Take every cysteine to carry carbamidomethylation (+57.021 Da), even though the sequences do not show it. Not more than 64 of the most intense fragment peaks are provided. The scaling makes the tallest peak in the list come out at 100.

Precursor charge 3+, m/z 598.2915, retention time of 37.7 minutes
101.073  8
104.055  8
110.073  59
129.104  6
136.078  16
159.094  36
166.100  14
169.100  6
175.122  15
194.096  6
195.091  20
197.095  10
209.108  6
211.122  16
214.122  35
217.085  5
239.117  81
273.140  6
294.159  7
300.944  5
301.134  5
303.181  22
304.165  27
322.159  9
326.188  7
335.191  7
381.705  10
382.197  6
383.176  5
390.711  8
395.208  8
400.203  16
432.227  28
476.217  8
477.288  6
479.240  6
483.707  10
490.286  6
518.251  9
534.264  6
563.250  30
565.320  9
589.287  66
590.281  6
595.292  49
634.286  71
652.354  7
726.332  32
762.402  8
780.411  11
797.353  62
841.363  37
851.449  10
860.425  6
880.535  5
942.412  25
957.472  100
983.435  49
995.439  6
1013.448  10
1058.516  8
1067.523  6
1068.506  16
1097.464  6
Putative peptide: GVHTLGSQATDMYEGAR [0.99]
Molecular formula: C74H117N23O27S; Calculated mass: 1791.8210 Da; Error: +17.6 ppm; Explained intensity: 41%; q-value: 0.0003; From protein: Cysteine desulfurase (sufS, A0A1D2JWC2); Residues: 55-71; Observed mass: 1791.853 Da; Order not fixed by the main ion series: G1-H3, L5-G6, G15-A16
Fragment assignments: [(101.073, "Imm-Q"), (104.055, "Imm-M"), (110.073, "Imm-H"), (129.104, "a2"), (136.078, "Imm-Y"), (175.122, "y1"), (294.159, "b3"), (303.181, "y3"), (381.705, "b8-H2O^2+"), (382.197, "b8-NH3^2+"), (390.711, "b8^2+"), (395.208, "b4"), (432.227, "y4"), (490.286, "b5-H2O"), (534.264, "b11^2+"), (565.320, "b6"), (595.292, "y5"), (634.286, "y12-H2O^2+"), (652.354, "b7"), (726.332, "y6"), (762.402, "b8-H2O"), (780.411, "b8"), (841.363, "y7"), (851.449, "b9"), (942.412, "y8"), (995.439, "y9-H2O"), (1013.448, "y9"), (1067.523, "b11")]
Probably mixed in: VNWYASGDER (2+), giving b2 214.122, y2 304.165, b3 400.203, y4 476.217, y5 563.250, y7 797.353, y8 983.435

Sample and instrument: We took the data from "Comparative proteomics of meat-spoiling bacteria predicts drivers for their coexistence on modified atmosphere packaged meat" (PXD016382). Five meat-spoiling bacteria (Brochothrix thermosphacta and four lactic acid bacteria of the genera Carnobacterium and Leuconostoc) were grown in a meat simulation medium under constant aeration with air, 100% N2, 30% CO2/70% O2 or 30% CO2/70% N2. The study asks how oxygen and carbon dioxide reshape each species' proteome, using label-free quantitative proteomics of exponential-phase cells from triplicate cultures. Sample details: material: bacterial cells; medium: meat simulation medium; time: exponential growth phase. Proteolysis: trypsin. Mass spectrometer Q Exactive HF-X, fragmentation HCD.